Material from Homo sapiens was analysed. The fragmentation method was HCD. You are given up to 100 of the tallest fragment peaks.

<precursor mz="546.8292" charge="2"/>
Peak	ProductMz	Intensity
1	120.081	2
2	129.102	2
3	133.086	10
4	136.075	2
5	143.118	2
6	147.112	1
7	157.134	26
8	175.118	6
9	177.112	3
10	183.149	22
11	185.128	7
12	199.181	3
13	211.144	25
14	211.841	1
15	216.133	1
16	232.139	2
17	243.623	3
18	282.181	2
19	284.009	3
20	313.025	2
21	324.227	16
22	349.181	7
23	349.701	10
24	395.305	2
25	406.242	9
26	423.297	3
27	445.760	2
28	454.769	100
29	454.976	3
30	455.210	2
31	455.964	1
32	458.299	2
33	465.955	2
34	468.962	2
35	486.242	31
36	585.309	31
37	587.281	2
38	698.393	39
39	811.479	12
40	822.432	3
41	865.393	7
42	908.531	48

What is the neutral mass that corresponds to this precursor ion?
1091.644 Da [(m/z − 1.00728) × 2].

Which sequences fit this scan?
AIPLLVHSSR
Match probability: 0.99
Next best: none

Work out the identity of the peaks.
454.77 [y8++], 908.53 [y8], 698.39 [y6], 486.24 [y4], 585.31 [y5], 157.13 [a2], 211.14 [int(IP)], 183.15 [int(IP-CO)], 324.23 [int(IPL)], 811.48 [y7], 349.70 [y6++], 406.24 [y7++], 185.13 [b2], 349.18 [y3], 175.12 [y1], 423.30 [int(PLLV)], 282.18 [b3], 445.76 [y8-H2O++]

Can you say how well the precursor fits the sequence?
The m/z should be 546.8298 in theory, so the error is -1.2 ppm.